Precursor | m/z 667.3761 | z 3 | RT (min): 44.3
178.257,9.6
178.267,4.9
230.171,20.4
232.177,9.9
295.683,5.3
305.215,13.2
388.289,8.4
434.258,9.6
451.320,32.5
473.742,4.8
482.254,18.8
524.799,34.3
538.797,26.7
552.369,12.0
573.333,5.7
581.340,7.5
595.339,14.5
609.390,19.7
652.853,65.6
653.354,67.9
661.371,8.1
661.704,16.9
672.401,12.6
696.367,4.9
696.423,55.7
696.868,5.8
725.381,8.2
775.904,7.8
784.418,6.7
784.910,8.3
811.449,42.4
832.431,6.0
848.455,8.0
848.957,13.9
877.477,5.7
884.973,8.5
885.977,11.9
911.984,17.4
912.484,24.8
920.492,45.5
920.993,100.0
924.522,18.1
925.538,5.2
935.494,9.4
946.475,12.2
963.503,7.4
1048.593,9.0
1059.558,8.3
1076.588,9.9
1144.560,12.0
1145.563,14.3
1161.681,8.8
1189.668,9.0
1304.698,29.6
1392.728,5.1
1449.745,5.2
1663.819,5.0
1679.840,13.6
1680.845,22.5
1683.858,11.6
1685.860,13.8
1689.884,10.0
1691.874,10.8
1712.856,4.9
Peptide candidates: {"(+304.21)-ERVC(+57.02)NLIDSGTK(+304.21)": 0.99}
Modifications: a TMTpro tag on the N-terminus, carbamidomethylation on C4 and a TMTpro tag on K12
Elemental formula: C72[13C]14H148N20[15N]4O27S
Precursor error: +2.4 ppm
Intensity explained: 51%
Backbone bonds with an ion: 9 of 11
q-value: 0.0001
Species: Mus musculus
Precursor neutral mass: 1999.106 Da
Order taken from the database: V3-N5
Peaks accounted for:
451.320,y1
552.369,y2
609.390,y3
696.423,y4
811.449,y5
434.258,b1
295.683,b2++
963.503,b5
482.254,b5++
1076.588,b6
538.797,b6++
1189.668,b7
595.339,b7++
1304.698,b8
652.853,b8++
696.367,b9++
573.333,b2-NH3
672.401,b3-NH3
832.431,b4-NH3
946.475,b5-NH3
473.742,b5-NH3++
1059.558,b6-NH3
1048.593,a6
1161.681,a7
661.371,prec-H2O+++
661.704,prec-NH3+++
305.215,tag ion
653.354,b8++ isotope
696.868,b9++ isotope

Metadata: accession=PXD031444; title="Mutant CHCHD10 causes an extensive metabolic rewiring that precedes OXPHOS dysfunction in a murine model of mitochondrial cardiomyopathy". Organism(s): Mus musculus. Cleavage enzyme: trypsin. Instrument: Orbitrap Fusion Lumos; fragmentation: HCD.